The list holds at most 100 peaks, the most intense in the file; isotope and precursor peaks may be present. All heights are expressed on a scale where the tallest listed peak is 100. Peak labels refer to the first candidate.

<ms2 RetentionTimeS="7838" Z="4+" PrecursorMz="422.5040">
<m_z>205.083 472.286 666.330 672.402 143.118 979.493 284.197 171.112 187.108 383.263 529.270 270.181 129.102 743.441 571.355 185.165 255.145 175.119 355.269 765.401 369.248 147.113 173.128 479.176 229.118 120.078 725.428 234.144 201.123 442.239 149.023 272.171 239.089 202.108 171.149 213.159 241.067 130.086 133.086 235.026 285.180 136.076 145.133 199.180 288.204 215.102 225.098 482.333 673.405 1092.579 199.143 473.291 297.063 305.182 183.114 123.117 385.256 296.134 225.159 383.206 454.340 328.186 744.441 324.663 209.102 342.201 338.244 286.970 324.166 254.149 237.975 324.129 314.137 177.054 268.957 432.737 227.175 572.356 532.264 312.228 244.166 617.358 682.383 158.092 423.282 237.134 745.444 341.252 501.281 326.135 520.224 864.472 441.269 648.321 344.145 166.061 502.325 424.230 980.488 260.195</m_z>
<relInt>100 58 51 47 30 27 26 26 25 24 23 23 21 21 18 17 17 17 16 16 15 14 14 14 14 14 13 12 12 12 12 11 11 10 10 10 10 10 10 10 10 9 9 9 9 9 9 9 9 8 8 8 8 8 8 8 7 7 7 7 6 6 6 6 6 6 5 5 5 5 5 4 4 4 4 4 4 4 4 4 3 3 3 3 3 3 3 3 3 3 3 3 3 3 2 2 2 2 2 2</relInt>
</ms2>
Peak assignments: 147.11 -> y1; 234.14 -> y2; 305.18 -> y3; 442.24 -> y4; 529.27 -> y5; 666.33 -> y6; 765.40 -> y7; 383.21 -> y7 2+; 864.47 -> y8; 432.74 -> y8 2+; 979.49 -> y9; 1092.58 -> y10; 171.11 -> b2; 284.20 -> b3; 383.26 -> b4; 482.33 -> b5; 129.10 -> y1-H2O; 130.09 -> y1-NH3; 424.23 -> y4-H2O; 648.32 -> y6-H2O; 324.66 -> y6-H2O 2+; 143.12 -> a2; 355.27 -> a4; 454.34 -> a5; 270.18 -> internal GIV; 296.13 -> internal SHA; 312.23 -> internal IVV; 324.17 -> internal VHS; 328.19 -> internal LDV; 342.20 -> internal LLD; 369.25 -> internal GIVV; 441.27 -> internal VLLD; 980.49 -> y9 13C
Proposed sequence: LGIVVLLDVVHSHASK - near certain, 99%
Mods: none | Molecular formula: C77H131N21O21 | Monoisotopic mass: 1685.9828 Da | Precursor error: +2.4 ppm | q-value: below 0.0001 | Order taken from the database: L1-G2

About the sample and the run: Organism(s): Schistosoma mansoni. The protease here was trypsin.